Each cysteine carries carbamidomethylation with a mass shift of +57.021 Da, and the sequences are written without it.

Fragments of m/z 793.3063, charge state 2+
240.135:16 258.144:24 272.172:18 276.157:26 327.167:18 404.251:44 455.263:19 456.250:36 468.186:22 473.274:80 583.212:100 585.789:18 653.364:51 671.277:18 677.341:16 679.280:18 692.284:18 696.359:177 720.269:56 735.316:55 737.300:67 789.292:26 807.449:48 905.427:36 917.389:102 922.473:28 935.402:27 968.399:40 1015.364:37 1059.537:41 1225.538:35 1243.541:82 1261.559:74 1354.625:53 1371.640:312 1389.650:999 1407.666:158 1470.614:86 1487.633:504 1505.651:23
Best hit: SNEHDHS(ph)KS(ph)KEK
Match probability: 99%
Mods: phosphorylation on S7 and phosphorylation on S9
Calculated mass: 1584.5971 Da
Cleavages seen: 6 of 11
Protein: Peptidyl-prolyl cis-trans isomerase G (PPIG, Q13427)
Protein positions: 527-538
Species: Homo sapiens
Precursor neutral mass: 1584.598 Da
Residues whose order the peaks leave open: S1-H4, S7-K8, E11-K12
Annotation: y2 at 276.157; y3 at 404.251; b4 at 468.186; b5 at 583.212; b6 at 720.269; b8 at 1015.364; y2-H2O at 258.144; y4-H3PO4 at 473.274; y7-H3PO4 at 905.427; b7-H3PO4 at 789.292; b8-H3PO4 at 917.389

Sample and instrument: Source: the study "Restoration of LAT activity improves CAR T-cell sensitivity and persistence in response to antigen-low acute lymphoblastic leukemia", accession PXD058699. Sample: Homo sapiens. Protein digestion was performed with trypsin. For these measurements the instrument was Q Exactive HF-X. Where isotope peaks gave a fragment's charge, it was converted to its singly charged m/z.